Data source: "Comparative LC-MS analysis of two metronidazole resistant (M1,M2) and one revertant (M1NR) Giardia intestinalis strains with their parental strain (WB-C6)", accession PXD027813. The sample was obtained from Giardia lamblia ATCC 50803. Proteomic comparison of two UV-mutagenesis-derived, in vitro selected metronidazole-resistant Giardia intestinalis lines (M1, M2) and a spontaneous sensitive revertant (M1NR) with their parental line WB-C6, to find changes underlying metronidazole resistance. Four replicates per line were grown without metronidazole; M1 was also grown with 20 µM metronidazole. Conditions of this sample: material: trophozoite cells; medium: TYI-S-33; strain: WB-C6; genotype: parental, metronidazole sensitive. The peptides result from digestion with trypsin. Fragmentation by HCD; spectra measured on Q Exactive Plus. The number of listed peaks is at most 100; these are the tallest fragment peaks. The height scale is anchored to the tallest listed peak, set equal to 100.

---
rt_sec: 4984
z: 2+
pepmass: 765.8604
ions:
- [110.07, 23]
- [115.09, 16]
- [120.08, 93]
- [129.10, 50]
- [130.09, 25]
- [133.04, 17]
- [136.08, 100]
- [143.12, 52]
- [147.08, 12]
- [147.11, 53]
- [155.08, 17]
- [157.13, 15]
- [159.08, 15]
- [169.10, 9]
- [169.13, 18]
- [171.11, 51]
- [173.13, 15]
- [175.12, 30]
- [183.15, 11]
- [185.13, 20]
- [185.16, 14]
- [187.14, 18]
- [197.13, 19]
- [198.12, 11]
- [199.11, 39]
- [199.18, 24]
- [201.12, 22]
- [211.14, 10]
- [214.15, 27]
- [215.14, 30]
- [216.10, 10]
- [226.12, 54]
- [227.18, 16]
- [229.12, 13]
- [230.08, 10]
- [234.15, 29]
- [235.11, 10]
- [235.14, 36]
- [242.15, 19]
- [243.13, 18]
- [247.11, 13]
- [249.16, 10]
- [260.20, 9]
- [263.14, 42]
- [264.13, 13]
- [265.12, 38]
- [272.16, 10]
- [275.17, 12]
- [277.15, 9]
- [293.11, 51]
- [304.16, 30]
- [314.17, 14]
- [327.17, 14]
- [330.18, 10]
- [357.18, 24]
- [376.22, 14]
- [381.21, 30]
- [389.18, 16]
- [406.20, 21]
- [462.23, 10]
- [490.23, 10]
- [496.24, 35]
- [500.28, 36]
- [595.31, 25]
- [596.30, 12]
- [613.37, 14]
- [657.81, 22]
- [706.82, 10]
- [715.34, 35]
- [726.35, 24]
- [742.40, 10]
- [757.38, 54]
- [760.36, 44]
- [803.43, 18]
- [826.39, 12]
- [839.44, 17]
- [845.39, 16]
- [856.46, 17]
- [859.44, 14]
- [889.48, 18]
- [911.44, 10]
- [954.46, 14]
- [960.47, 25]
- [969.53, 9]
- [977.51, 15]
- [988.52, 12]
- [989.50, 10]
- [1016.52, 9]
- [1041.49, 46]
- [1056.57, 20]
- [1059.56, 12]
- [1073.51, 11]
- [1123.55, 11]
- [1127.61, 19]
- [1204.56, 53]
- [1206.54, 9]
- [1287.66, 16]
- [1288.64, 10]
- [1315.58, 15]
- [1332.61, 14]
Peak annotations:
* 147.11 = y1
* 234.15 = y2
* 381.21 = y3
* 496.24 = y4
* 595.31 = y5
* 726.35 = y6
* 839.44 = y7
* 954.46 = y8
* 1041.49 = y9
* 1204.56 = y10
* 1332.61 = y11
* 715.34 = y12++
* 199.11 = b2
* 327.17 = b3
* 490.23 = b4
* 129.10 = y1-H2O
* 130.09 = y1-NH3
* 1315.58 = y11-NH3
* 657.81 = y11-H2O++
* 706.82 = y12-NH3++
* 171.11 = a2
* 462.23 = a4
* 389.18 = int. PQY
* 120.08 = F immonium
* 136.08 = Y immonium
Top hit: TPQYSDLMVDFSK, probability 99%
Modifications: none
Elemental formula: C68H103N15O23S
Precursor mass error: -0.6 ppm
Share of listed intensity explained: 37%
Cleavages seen: 12 of 12
From protein: Ubiquitin-like 1-activating enzyme E1A (GL50803_0010661, A8BBP6)
Position in protein: 314-326
Observed mass: 1529.706 Da